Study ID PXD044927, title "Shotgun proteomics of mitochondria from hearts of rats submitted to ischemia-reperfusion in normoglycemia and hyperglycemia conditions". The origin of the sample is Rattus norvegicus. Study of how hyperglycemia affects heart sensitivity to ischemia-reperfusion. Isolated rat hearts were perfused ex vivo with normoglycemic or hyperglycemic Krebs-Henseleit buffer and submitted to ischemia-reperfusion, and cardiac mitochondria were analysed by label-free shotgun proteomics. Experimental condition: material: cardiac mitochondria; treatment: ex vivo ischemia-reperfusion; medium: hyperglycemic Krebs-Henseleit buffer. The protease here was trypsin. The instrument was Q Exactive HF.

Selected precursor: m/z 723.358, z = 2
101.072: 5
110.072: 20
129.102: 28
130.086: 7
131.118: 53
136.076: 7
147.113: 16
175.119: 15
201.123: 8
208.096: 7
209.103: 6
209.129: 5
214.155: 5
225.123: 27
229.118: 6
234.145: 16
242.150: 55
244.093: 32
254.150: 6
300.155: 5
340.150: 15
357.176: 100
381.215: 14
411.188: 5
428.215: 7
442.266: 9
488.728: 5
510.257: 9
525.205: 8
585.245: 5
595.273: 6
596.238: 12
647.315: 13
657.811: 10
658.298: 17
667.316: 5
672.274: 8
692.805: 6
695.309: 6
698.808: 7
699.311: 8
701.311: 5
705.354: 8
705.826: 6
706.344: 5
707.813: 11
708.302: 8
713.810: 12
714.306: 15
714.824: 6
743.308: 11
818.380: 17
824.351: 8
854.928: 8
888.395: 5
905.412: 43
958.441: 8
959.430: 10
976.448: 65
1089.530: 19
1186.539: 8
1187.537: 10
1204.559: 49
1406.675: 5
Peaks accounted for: 147.113: y1+ +K, 234.145: y2+ +S, 381.215: y3+ +F, 510.257: y4+ +E, 647.315: y5+ +H, 818.380: y7+ +GN, 905.412: y8+ +S, 976.448: y9+ +A, 488.728: y9++, 1089.530: y10+ +I, 1204.559: y11+ +D, 242.150: b2+ +LQ, 357.176: b3+ +D, 129.102: y1-H2O+, 130.086: y1-NH3+, 958.441: y9-H2O+, 959.430: y9-NH3+, 1186.539: y11-H2O+, 1187.537: y11-NH3+, 657.811: y12-H2O++, 658.298: y12-NH3++, 225.123: b2-NH3+, 340.150: b3-NH3+, 214.155: a2+, 201.123: internal DI-CO, 229.118: internal DI, 244.093: internal QD, 300.155: internal DIA, 428.215: internal QDIA, 101.072: immonium Q, 110.072: immonium H
ID: LQDIASGNHEFSK
Certainty: high, 99%
Molecular formula: C62H96N18O22; Bond coverage: 10 of 12; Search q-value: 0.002; From protein: NADH-ubiquinone oxidoreductase 75 kDa subunit, mitochondrial (Ndufs1, Q66HF1); Location: 452-464; Taxon: Rattus norvegicus; Observed mass: 1444.701 Da; Peptide ends: one end was not made by the enzyme